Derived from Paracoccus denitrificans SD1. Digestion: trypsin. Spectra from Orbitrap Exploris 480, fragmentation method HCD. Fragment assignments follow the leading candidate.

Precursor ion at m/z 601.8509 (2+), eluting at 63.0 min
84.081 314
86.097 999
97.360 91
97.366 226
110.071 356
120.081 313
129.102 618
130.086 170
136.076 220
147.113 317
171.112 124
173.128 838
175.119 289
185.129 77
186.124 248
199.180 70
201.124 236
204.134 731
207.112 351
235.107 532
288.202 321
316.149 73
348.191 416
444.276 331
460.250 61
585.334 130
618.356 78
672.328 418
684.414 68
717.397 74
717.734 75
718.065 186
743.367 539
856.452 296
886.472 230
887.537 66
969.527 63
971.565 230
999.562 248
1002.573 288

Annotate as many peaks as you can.
y1 +K = 147.113; y2 +G = 204.134; y6 = 618.356; y8 +LR = 887.537; y8++ = 444.276; y9 +D = 1002.573; b2 +SI = 201.124; b3 +D = 316.149; b5 +LR = 585.334; b8 +PFG = 886.472; b9 +I = 999.562; y1-H2O = 129.102; y1-NH3 = 130.086; y2-H2O = 186.124; a2 = 173.128; a9 = 971.565; internal GI = 171.112; K-NH3 immonium = 84.081; L/I immonium = 86.097; F immonium = 120.081

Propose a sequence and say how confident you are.
* SIDLRPFGIGK (90%)

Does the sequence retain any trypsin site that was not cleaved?
None present.